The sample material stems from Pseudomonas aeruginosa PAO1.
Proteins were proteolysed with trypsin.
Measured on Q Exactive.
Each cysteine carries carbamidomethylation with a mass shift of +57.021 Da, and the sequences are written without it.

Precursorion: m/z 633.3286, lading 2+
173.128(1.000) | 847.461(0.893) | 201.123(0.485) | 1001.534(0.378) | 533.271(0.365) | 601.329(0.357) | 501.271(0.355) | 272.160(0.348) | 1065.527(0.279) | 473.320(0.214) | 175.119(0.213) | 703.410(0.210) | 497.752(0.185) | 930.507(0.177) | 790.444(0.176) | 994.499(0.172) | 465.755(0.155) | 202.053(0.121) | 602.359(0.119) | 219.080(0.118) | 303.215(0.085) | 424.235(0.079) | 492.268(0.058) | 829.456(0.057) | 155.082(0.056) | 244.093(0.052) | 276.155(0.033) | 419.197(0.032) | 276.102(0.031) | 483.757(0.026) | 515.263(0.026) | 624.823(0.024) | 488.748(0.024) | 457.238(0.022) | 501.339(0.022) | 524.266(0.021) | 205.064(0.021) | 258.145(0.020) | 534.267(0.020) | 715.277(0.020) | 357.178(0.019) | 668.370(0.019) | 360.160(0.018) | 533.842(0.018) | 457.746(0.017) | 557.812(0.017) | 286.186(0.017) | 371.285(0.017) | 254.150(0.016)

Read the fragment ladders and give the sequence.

The precursor has m/z 633.3286 and charge 2+, which gives a neutral mass of 1264.643 Da.

y series | from C-terminus | start H2O + H+ (19.018):
y1 175.119: +156.101 = R
y2 303.215: +128.096 = K
y4 473.320: +170.105 = a gap that may be A + V, or G + L/I (this step gives no order)
y5 602.359: +129.039 = E
y6 703.410: +101.051 = T
y7 790.444: +87.034 = S
y8 847.461: +57.017 = G
y9 994.499: +147.038 = M(+15.99)
y10 1065.527: +71.028 = A
End of the y ladder to MH+: 200.12 = a gap that may be L/I + S, or T + V (this step gives no order)

Take a proton (1.007) as the start and read the b series from the N-terminus:
b2 201.123: +200.116 = a gap that may be L/I + S, or T + V (this step gives no order)
b3 272.160: +71.037 = A
b4 419.197: +147.037 = M(+15.99)

Reading, N- to C-terminus: [200.116 Da]AM[Oxidation]GSTE[170.105 Da]KR (unresolved stretches are given as masses).

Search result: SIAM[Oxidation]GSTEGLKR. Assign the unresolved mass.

200.116 = SI (calculated 200.116)
170.105 = GL (calculated 170.106)
Calculated mass 1264.645 Da; observed 1264.643 Da.

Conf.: 0.99
Ions assigned: a2 = 173.128, y1 = 175.119, b2 = 201.123, internal M[Oxidation]G = 205.064, internal AM[Oxidation] = 219.080, b3-H2O = 254.150, b3 = 272.160, internal AM[Oxidation]G = 276.102, y2-NH3 = 286.186, y2 = 303.215, b4 = 419.197, y8 2+ = 424.235, y9-CH4SO 2+ = 465.755, y4 = 473.320, y9-H2O 2+ = 488.748, y9 2+ = 497.752, y10-CH4SO 2+ = 501.271, y10-H2O 2+ = 524.266, y10 2+ = 533.271, precursor-CH4SO 2+ = 601.329, y5 = 602.359, precursor-NH3 2+ = 624.823, y6 = 703.410, y7 = 790.444, y8-H2O = 829.456, y8 = 847.461, y9 = 994.499, y10-CH4SO = 1001.534, y10 = 1065.527